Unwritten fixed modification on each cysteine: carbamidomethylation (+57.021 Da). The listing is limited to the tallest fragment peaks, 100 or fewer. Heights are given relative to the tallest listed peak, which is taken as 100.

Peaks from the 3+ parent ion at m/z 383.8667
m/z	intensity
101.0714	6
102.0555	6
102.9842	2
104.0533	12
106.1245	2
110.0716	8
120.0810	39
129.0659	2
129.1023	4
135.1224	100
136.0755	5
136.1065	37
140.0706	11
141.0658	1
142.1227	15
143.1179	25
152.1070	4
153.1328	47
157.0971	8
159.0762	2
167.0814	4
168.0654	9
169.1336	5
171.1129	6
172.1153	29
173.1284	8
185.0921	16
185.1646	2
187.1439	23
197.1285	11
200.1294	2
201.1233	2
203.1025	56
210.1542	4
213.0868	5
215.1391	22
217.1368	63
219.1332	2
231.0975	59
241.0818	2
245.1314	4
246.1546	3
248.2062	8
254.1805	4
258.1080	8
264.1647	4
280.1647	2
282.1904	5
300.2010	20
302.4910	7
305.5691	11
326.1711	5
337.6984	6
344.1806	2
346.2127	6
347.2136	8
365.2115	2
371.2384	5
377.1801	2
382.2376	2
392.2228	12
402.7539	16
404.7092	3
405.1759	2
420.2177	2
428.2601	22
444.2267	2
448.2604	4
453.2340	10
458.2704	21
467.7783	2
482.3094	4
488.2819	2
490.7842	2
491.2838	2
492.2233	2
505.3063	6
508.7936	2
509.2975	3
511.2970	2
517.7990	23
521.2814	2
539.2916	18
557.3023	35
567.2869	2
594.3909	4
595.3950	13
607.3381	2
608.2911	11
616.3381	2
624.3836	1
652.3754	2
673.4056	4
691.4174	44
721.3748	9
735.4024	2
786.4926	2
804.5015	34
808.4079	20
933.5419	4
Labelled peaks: y1 +K[Label:13C(6)] (153.1328) | y2 +G (210.1542) | y3 +H (347.2136) | y4 +T (448.2604) | y5 +C (608.2911) | y6 +L (721.3748) | y7 +S (808.4079) | y7(2+) (404.7092) | y8(2+) +P (453.2340) | y8(3+) (302.4910) | b2 +MI (245.1314) | y1-H2O (135.1224) | y1-NH3 (136.1065) | y8-H2O(2+) (444.2267) | a2 (217.1368) | immonium M (104.0533) | immonium H (110.0716)
Potential peptides:
* MIPSLCTHGK[Label:13C(6)] (99%)
PTMs: a heavy SILAC label on K10 | Share of listed intensity explained: 31% | Protein match: Fibrillin-1 (Fbn1, Q61554) | Species: Mus musculus | Order taken from the database: M1-I2

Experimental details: The sample analysed here came from Mus musculus. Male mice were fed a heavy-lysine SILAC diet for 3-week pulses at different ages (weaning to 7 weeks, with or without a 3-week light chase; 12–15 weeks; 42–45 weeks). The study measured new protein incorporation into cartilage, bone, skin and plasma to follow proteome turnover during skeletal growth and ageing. Experimental condition: treatment: pulsed SILAC heavy lysine diet. Protein cleavage by trypsin. Ion dissociation was performed by HCD.